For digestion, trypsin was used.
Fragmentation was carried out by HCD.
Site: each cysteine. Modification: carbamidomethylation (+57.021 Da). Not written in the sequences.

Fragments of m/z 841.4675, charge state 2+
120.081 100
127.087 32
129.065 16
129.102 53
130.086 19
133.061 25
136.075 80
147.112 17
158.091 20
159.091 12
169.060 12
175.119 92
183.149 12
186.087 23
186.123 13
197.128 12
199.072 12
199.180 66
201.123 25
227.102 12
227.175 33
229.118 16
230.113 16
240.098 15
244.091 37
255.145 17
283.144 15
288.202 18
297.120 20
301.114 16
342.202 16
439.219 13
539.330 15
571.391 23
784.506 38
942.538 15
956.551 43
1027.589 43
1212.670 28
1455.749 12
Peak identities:
y(1) +R 175.119
y(2) +L 288.202
y(5) +GLL 571.391
y(7) +NV 784.506
y(9) +GD 956.551
y(10) +A 1027.589
y(12) +GQ 1212.670
y(14) +DQ 1455.749
b(2) +IL 227.175
b(3) +D 342.202
y(1)-NH3 158.091
a(2) 199.180
AGD internal 244.091
DQG internal 301.114
Call: ILDQGQAGDNVGLLLR
Reliability: 0.99
Molecular formula: C72H124N22O24
Theoretical neutral mass: 1680.9159 Da
Precursor mass error: +2.7 ppm
Share of listed intensity explained: 44%
Cleavages seen: 9 of 15
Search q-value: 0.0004
Observed mass: 1680.920 Da
Residues whose order the peaks leave open: G5-Q6, G8-D9, N10-V11, G12-L14